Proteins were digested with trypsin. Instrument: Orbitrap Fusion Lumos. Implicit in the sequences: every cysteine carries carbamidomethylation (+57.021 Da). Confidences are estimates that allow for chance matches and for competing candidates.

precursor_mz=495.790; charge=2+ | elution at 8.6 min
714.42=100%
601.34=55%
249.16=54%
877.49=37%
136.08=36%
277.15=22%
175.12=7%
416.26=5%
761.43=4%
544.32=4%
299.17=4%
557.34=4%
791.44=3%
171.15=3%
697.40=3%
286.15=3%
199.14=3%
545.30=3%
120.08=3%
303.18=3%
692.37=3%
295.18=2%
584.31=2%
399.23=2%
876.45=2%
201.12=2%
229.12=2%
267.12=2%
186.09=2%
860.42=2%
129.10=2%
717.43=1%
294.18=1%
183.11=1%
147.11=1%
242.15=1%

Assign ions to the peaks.
mz,ion
136.08,imm. Y
175.12,y1
186.09,int. GQ
242.15,int. QL
249.16,a2
277.15,b2
286.15,y2-NH3
299.17,int. LGQ
303.18,y2
399.23,y3-NH3
416.26,y3
544.32,y4
584.31,y5-NH3
601.34,y5
697.40,y6-NH3
714.42,y6
877.49,y7

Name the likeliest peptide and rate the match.
- IYLGQLQR (confidence 99%)

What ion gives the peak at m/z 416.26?
m/z 416.26: y3, the last 3 residues (LQR), charge 1+.

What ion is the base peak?
The peak at m/z 714.42 is the ion y6, which here means the last 6 residues (LGQLQR), charge 1+.